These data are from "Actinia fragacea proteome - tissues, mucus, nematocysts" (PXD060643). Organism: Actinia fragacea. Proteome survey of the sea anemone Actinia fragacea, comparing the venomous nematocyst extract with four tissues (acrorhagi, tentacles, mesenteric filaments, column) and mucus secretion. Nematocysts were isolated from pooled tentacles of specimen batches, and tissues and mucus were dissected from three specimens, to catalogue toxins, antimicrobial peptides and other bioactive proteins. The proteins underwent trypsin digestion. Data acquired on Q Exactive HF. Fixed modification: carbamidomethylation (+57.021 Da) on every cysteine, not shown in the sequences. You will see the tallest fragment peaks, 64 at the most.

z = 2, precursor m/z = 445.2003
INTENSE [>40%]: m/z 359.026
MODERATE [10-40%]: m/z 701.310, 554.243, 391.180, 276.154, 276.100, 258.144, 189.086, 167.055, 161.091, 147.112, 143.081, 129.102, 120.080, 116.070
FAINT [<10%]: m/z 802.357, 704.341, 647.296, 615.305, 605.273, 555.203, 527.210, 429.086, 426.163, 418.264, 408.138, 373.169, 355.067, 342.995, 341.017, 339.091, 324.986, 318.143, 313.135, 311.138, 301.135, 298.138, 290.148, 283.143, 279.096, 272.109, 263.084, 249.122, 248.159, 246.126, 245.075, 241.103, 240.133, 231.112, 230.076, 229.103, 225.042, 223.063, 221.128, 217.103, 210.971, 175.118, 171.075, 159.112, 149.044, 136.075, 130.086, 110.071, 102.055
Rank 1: STFYDEK
Confidence: very strong
Chemical formula: C40H56N8O15 | Calculated monoisotopic mass: 888.3865 Da | Mass error: -0.5 ppm | Share of listed intensity explained: 43% | Backbone bonds with an ion: 6 of 6 | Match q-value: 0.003 | Precursor neutral mass: 888.386 Da | Order not fixed by the main ion series: none
Peaks accounted for:
* 102.055 = immonium E
* 120.080 = immonium F
* 129.102 = y1-H2O
* 130.086 = y1-NH3
* 136.075 = immonium Y
* 147.112 = y1
* 161.091 = a2
* 171.075 = b2-H2O
* 189.086 = b2
* 258.144 = y2-H2O
* 276.154 = y2
* 318.143 = b3-H2O
* 373.169 = y3-H2O
* 391.180 = y3
* 408.138 = internal-YDE
* 426.163 = internal-FYD
* 527.210 = internal-TFYD
* 554.243 = y4
* 555.203 = internal-FYDE
* 701.310 = y5
* 802.357 = y6